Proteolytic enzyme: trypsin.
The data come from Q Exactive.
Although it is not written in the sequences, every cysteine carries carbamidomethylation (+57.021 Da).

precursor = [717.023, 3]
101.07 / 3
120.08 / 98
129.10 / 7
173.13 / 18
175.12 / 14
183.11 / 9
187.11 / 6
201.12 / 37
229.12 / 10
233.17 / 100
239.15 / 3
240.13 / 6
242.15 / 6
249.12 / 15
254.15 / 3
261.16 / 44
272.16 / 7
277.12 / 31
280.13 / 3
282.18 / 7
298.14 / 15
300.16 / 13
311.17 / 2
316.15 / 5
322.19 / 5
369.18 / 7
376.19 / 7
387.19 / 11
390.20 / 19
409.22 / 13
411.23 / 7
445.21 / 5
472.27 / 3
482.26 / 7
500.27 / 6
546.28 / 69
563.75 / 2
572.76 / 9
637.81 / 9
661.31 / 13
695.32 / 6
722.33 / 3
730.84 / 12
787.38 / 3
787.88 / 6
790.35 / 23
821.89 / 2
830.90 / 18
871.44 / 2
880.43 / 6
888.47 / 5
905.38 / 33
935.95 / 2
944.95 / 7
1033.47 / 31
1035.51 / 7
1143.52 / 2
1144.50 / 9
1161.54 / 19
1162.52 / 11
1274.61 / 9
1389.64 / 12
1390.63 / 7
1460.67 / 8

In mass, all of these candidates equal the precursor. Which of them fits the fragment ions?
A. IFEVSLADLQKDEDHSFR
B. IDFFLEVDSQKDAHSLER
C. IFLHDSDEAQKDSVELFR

Option A.

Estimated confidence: 99%
Fragment matches: y1 (175.12), y2 (322.19), y3 (409.22), y4 (546.28), y5 (661.31), y6 (790.35), y7 (905.38), y8 (1033.47), y9 (1161.54), y10 (1274.61), y10++ (637.81), y11 (1389.64), y11++ (695.32), y12 (1460.67), y12++ (730.84), y13++ (787.38), y14++ (830.90), y15++ (880.43), y16++ (944.95), b2 (261.16), b3 (390.20), y9-H2O (1143.52), y9-NH3 (1144.50), y9-NH3++ (572.76), y12-NH3++ (722.33), y14-H2O++ (821.89), y15-H2O++ (871.44), y16-H2O++ (935.95), a2 (233.17), int. SL-CO (173.13), int. SL-H2O (183.11), int. VS (187.11), int. SL (201.12), int. EV (229.12), int. LQ (242.15), int. FE-CO (249.12), int. SLA-H2O (254.15), int. SLA (272.16), int. FE (277.12), int. EVS-H2O (298.14), int. LAD (300.16), int. EVS (316.15), int. FEV (376.19), int. SLAD (387.19), imm. Q (101.07), imm. F (120.08)